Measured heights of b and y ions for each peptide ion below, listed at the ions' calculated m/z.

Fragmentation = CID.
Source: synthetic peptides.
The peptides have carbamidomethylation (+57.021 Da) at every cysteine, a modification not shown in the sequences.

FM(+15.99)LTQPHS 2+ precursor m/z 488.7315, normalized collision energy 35
234.614 : 9% y(4)^2+
243.109 : 10% y(2)
295.111 : 53% b(2)
340.162 : 36% y(3)
341.680 : 2% y(6)^2+
408.195 : 25% b(3)
415.197 : 9% y(7)^2+
436.210 : 23% b(7)^2+
468.220 : 12% y(4)
509.243 : 7% b(4)
569.268 : 36% y(5)
637.301 : 18% b(5)
682.352 : 100% y(6)
829.387 : 6% y(7)

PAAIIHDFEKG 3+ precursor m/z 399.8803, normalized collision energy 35
169.097 : 19% b(2)
204.134 : 9% y(2)
240.134 : 18% b(3)
298.140 : 3% y(5)^2+
302.184 : 37% b(6)^2+
333.177 : 4% y(3)
353.218 : 28% b(4)
359.698 : 28% b(7)^2+
366.669 : 23% y(6)^2+
423.211 : 15% y(7)^2+
433.232 : 13% b(8)^2+
466.302 : 30% b(5)
480.245 : 41% y(4)
497.753 : 27% b(9)^2+
515.272 : 92% y(9)^2+
550.790 : 100% y(10)^2+
561.801 : 5% b(10)^2+
595.272 : 52% y(5)
603.361 : 2% b(6)
718.388 : 2% b(7)
732.331 : 17% y(6)
845.415 : 9% y(7)
865.457 : 2% b(8)
958.499 : 1% y(8)
994.499 : 1% b(9)

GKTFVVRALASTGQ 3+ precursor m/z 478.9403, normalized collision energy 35
147.076 : 12% y(1)
186.124 : 4% b(2)
204.098 : 13% y(2)
287.171 : 1% b(3)
305.146 : 6% y(3)
392.178 : 10% y(4)
394.742 : 2% b(7)^2+
430.261 : 8% b(8)^2+
434.240 : 2% b(4)
463.215 : 8% y(5)
486.803 : 8% b(9)^2+
522.322 : 40% b(10)^2+
565.838 : 23% b(11)^2+
574.825 : 1% y(11)^2+
616.362 : 48% b(12)^2+
644.872 : 100% b(13)^2+
647.336 : 5% y(7)

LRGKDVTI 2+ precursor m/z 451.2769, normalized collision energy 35
132.102 : 2% y(1)
233.150 : 34% y(2)
270.192 : 8% b(2)
285.672 : 2% b(5)^2+
316.684 : 1% y(6)^2+
327.214 : 12% b(3)
332.218 : 4% y(3)
335.206 : 19% b(6)^2+
385.730 : 77% b(7)^2+
394.735 : 100% y(7)^2+
455.309 : 3% b(4)
570.336 : 35% b(5)
632.361 : 6% y(6)
669.404 : 61% b(6)
770.452 : 7% b(7)
788.462 : 6% y(7)

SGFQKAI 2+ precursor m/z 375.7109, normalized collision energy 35
132.102 : 29% y(1)
145.061 : 12% b(2)
203.139 : 9% y(2)
292.129 : 23% b(3)
303.684 : 70% y(5)^2+
310.164 : 19% b(6)^2+
331.234 : 16% y(3)
332.195 : 12% y(6)^2+
420.188 : 11% b(4)
459.293 : 40% y(4)
548.283 : 15% b(5)
606.361 : 33% y(5)
619.320 : 100% b(6)
663.382 : 7% y(6)

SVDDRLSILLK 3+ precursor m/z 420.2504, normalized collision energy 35
187.108 : 12% b(2)
373.281 : 1% y(3)
479.308 : 10% y(8)^2+
486.365 : 1% y(4)
536.822 : 100% y(9)^2+
573.263 : 1% b(5)
586.356 : 3% y(10)^2+

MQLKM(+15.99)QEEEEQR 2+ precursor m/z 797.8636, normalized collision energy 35
260.106 : 35% b(2)
303.178 : 30% y(2)
373.190 : 39% b(3)
432.220 : 25% y(3)
501.285 : 3% b(4)
517.736 : 4% b(8)^2+
547.725 : 3% y(8)^2+
561.263 : 33% y(4)
582.257 : 6% b(9)^2+
611.772 : 38% y(9)^2+
646.779 : 9% b(10)^2+
648.321 : 6% b(5)
668.314 : 65% y(10)^2+
690.305 : 61% y(5)
710.808 : 8% b(11)^2+
732.343 : 16% y(11)^2+
776.379 : 4% b(6)
819.348 : 43% y(6)
905.422 : 22% b(7)
947.406 : 54% y(7)
1034.464 : 8% b(8)
1094.442 : 100% y(8)
1222.537 : 26% y(9)
1292.550 : 22% b(10)
1335.621 : 25% y(10)
1420.608 : 11% b(11)

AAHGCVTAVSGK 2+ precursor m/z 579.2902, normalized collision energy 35
204.134 : 1% y(2)
280.140 : 6% b(3)
291.166 : 8% y(3)
337.162 : 2% b(4)
390.235 : 2% y(4)
461.272 : 2% y(5)
497.193 : 2% b(5)
508.253 : 100% y(10)^2+
543.772 : 6% y(11)^2+
562.320 : 26% y(6)
596.261 : 2% b(6)
661.388 : 4% y(7)
697.309 : 1% b(7)
768.346 : 3% b(8)
821.419 : 8% y(8)
867.414 : 9% b(9)
878.440 : 33% y(9)
954.446 : 3% b(10)
1015.499 : 1% y(10)

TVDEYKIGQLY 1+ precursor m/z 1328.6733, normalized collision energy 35
445.193 : 5% b(4)
593.329 : 2% y(5)
608.256 : 16% b(5)
721.424 : 25% y(6)
736.351 : 17% b(6)
849.435 : 100% b(7)
884.488 : 23% y(7)
906.457 : 17% b(8)
1013.530 : 21% y(8)
1034.515 : 44% b(9)
1128.557 : 11% y(9)
1147.599 : 93% b(10)

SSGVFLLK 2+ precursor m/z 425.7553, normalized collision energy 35
147.113 : 17% y(1)
175.071 : 30% b(2)
232.093 : 3% b(3)
260.197 : 5% y(2)
331.161 : 11% b(4)
338.723 : 2% y(6)^2+
373.281 : 5% y(3)
382.239 : 6% y(7)^2+
478.230 : 2% b(5)
520.349 : 30% y(4)
591.314 : 3% b(6)
619.418 : 6% y(5)
676.439 : 100% y(6)
704.398 : 6% b(7)
763.471 : 5% y(7)